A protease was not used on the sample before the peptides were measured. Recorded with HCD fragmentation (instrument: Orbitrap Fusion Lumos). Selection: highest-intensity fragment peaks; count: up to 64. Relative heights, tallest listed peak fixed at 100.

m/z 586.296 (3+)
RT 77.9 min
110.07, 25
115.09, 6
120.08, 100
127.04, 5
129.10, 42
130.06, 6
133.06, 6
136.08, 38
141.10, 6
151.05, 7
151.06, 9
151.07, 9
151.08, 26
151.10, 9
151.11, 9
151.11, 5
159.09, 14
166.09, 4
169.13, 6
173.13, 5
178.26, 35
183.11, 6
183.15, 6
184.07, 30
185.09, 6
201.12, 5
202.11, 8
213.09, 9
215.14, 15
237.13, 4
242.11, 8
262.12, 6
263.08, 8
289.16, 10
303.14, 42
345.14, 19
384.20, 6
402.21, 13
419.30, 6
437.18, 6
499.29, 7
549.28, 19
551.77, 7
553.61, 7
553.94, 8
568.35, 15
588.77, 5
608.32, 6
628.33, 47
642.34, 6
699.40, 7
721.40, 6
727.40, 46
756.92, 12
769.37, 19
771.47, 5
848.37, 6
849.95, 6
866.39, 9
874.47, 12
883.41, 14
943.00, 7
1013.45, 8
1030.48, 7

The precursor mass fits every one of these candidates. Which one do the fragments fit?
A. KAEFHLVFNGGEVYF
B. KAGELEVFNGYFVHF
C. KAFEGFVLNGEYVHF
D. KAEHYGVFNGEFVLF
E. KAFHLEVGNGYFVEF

Choose B, KAGELEVFNGYFVHF. Matched b and y ions by option: 1 for A, 11 for B, 3 for C, 1 for D and 1 for E.

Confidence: firm, 99%
Matched peaks: immonium H = 110.07, b3-H2O++ = 120.08, immonium Y = 136.08, y1+ = 166.09, b2-NH3+ = 183.11, b4-NH3++ = 185.09, VH internal = 237.13, FN internal = 262.12, y2+ = 303.14, y3-H2O+ = 384.20, y3+ = 402.21, b5+ = 499.29, y4+ = 549.28, b6+ = 628.33, a7+ = 699.40, b7+ = 727.40, y6+ = 769.37, y7-NH3+ = 866.39, b8+ = 874.47, y7+ = 883.41, y8-NH3+ = 1013.45, y8+ = 1030.48